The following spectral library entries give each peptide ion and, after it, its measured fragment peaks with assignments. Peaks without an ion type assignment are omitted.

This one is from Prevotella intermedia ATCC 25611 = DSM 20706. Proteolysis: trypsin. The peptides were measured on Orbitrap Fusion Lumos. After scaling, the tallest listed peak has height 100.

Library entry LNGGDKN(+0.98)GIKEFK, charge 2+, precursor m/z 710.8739
120.080 = 6 "imm. F"; 129.102 = 80 "y1-18"; 130.086 = 19 "y1-17"; 147.112 = 46 "y1"; 172.071 = 5 "NG internal"; 200.139 = 8 "a2"
211.108 = 13 "b2-17"; 228.134 = 37 "b2"; 240.133 = 7 "KE-18 internal"; 258.145 = 6 "KE internal"; 276.171 = 10 "y2-18"; 285.155 = 8 "b3"
294.181 = 100 "y2"; 344.117 = 7 "NGGD internal"; 405.212 = 32 "y3-18"; 423.223 = 29 "y3"; 457.206 = 11 "b5"; 533.308 = 10 "y4-18"
551.319 = 29 "y4"; 555.282 = 20 "b11-18^2"; 564.287 = 16 "b11^2"; 564.787 = 20 "b11^2 isotope"; 567.284 = 8 "b6-18"; 568.801 = 8 "y10^2"
588.310 = 9 "y11-18^2"; 597.311 = 79 "y11^2"; 637.821 = 29 "b12^2"; 645.324 = 7 "y12-18^2"; 645.821 = 22 "y12-17^2"; 654.333 = 81 "y12^2"
700.325 = 26 "b7"; 701.868 = 41 "precursor-18^2"; 702.364 = 65 "precursor-17^2"; 721.424 = 39 "y6"; 757.346 = 11 "b8"; 818.439 = 10 "y7-18"
836.452 = 36 "y7"; 842.434 = 8 "a9"; 870.429 = 24 "b9"; 964.544 = 29 "y8"; 998.526 = 20 "b10"; 1079.578 = 10 "y9"
1109.555 = 21 "b11-18"; 1127.567 = 29 "b11"; 1136.593 = 10 "y10"; 1175.596 = 10 "y11-18"; 1193.614 = 49 "y11"; 1274.639 = 15 "b12"
1307.653 = 11 "y12"
Estimated confidence: firm, 99%